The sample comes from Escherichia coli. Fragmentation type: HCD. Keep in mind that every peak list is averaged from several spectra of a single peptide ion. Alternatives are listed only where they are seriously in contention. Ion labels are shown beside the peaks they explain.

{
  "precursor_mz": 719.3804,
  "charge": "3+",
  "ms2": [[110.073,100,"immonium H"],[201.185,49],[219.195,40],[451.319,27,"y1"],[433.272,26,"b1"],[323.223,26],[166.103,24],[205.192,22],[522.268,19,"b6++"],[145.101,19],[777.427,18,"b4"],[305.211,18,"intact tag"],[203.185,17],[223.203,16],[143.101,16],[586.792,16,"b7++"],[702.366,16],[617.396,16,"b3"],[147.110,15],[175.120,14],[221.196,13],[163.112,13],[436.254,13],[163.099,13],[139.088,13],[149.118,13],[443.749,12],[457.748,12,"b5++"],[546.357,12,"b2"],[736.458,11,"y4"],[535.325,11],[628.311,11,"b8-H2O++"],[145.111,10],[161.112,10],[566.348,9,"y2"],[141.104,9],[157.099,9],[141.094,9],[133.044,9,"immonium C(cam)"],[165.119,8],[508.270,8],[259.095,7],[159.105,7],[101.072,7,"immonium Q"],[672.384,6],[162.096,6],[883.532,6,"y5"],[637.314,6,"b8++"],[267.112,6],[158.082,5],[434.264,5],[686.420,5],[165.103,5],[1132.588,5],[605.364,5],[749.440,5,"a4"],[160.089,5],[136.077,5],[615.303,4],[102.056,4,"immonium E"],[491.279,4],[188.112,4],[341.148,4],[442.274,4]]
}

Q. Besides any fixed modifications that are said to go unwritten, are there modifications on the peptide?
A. The answer is yes: an iTRAQ 8-plex tag on the N-terminus, carbamidomethylation on C4 and an iTRAQ 8-plex tag on K13.

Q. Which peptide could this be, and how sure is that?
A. [iTRAQ8plex]-QIAC[Carbamidomethyl]HEETFGLDK[iTRAQ8plex]
Assignment confidence: almost certain, 99%

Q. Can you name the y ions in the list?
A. y1, y2, y4 and y5.

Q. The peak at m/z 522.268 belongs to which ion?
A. The signal at m/z 522.268 corresponds to b6++, namely the first 6 residues (QIACHE), charge 2+.

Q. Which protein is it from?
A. Phosphopentomutase (deoB, P0A6K6), residues 177 to 189.

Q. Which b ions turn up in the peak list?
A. b1, b2, b3, b4, b5, b6, b7 and b8.